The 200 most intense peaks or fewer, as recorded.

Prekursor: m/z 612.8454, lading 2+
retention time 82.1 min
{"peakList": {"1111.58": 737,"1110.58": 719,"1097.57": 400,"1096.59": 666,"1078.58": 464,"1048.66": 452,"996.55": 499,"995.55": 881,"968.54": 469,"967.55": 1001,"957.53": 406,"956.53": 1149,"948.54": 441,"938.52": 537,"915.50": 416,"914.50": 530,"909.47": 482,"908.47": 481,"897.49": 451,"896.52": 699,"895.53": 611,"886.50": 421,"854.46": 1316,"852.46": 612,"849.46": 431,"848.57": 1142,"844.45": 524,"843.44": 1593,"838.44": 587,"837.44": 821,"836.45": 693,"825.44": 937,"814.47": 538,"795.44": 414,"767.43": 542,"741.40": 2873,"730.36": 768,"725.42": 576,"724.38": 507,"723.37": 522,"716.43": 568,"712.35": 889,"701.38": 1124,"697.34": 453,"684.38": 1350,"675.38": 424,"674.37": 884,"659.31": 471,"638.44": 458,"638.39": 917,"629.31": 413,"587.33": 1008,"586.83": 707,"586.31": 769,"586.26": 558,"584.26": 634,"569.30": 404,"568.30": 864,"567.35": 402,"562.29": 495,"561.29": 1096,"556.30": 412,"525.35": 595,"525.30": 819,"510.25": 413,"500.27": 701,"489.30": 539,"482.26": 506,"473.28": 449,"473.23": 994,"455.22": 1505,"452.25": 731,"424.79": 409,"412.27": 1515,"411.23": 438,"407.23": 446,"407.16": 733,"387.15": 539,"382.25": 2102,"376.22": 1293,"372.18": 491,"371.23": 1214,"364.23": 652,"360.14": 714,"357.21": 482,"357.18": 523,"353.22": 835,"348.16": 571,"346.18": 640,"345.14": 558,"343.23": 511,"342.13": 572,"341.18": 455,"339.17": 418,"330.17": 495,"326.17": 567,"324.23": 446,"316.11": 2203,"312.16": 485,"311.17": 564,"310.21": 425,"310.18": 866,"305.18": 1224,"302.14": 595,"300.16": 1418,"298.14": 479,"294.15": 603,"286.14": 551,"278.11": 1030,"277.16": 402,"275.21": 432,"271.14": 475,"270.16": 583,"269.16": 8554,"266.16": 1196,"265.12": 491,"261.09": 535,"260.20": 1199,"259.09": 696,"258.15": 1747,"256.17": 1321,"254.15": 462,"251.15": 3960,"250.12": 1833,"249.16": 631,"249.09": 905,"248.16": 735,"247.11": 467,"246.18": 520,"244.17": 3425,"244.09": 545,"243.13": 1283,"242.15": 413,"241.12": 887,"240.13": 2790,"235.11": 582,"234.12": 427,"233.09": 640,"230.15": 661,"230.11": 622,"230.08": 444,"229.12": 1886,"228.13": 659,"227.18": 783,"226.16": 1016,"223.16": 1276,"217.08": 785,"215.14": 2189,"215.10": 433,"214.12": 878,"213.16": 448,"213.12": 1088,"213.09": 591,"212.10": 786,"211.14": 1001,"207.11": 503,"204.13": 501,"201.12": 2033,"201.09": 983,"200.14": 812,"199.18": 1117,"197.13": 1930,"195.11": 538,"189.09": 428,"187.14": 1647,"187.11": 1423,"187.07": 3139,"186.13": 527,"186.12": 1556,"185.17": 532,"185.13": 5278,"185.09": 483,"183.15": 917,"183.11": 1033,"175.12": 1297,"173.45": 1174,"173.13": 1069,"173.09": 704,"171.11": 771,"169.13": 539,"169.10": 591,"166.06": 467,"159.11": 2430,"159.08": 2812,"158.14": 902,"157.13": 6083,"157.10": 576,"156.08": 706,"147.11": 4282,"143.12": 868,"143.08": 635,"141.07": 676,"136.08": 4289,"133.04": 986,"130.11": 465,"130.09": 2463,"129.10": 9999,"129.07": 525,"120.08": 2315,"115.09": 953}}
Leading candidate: KEIEETILHL (prob. 99%)
Formula: C55H93N13O18; Precursor mass error: +0.1 ppm; Bond coverage: 8 of 9; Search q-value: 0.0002; Observed mass: 1223.676 Da; Order not fixed by the main ion series: H9-L10
Annotated peaks: 269.16: y2; 382.25: y3; 725.42: y6; 854.46: y7; 967.55: y8; 1096.59: y9; 258.15: b2; 371.23: b3; 500.27: b4; 629.31: b5; 730.36: b6; 843.44: b7; 956.53: b8; 251.15: y2-H2O; 364.23: y3-H2O; 836.45: y7-H2O; 1078.58: y9-H2O; 240.13: b2-H2O; 241.12: b2-NH3; 353.22: b3-H2O; 482.26: b4-H2O; 712.35: b6-H2O; 825.44: b7-H2O; 938.52: b8-H2O; 230.15: a2; 343.23: a3; 270.16: y2 M+1; 844.45: b7 M+1; 957.53: b8 M+1

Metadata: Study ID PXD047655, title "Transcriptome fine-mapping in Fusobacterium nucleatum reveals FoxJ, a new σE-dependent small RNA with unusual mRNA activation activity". The sample was taken from Fusobacterium nucleatum subsp. nucleatum ATCC 23726. Conditions of this sample: strain: ATCC 23726; material: cells; genome: NZ_CP028109.1. Enzyme used for proteolysis: trypsin. The instrument was Orbitrap Fusion, and the fragmentation method was HCD.